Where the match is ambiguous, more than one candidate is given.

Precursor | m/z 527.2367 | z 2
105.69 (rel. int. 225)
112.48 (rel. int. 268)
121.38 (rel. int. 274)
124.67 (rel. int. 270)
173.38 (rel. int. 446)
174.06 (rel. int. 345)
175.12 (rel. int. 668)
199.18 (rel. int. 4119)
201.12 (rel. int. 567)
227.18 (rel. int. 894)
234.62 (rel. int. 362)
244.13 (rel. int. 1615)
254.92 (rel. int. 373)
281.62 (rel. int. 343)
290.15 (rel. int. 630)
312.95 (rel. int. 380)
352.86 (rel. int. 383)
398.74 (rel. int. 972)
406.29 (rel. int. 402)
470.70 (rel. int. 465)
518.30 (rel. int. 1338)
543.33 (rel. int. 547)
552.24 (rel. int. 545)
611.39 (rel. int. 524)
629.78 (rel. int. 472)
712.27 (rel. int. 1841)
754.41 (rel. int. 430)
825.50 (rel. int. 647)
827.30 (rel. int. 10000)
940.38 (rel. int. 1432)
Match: LIDC(+57.02)FDDR [firm]
Modifications: carbamidomethylation on C4; Chemical formula: C44H68N12O16S; Backbone bonds with an ion: 6 of 7; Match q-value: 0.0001; Source protein: Glutamine synthetase (glnA3, A0A0D8FSF7); Taxon: Ferrimicrobium acidiphilum; Precursor neutral mass: 1052.459 Da; Order not fixed by the main ion series: F5-D6
Annotation: 827.30 [y6+]; 199.18 [a2+]; 712.27 [y5+]; 940.38 [y7+]; 227.18 [b2+]; 175.12 [y1+]; 290.15 [y2+]; 552.24 [y4+]; 470.70 [y7++]

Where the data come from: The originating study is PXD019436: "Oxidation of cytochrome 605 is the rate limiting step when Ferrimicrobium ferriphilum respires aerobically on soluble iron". Sample species: Ferrimicrobium acidiphilum DSM 19497. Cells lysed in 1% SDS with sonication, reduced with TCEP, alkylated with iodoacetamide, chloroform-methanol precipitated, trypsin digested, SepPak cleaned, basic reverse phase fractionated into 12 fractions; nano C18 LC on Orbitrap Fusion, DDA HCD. Recorded for this sample: strain: DSM 19497; material: cells. Peptides were produced with trypsin as the protease. Note that the data were acquired on Orbitrap Fusion with HCD fragmentation.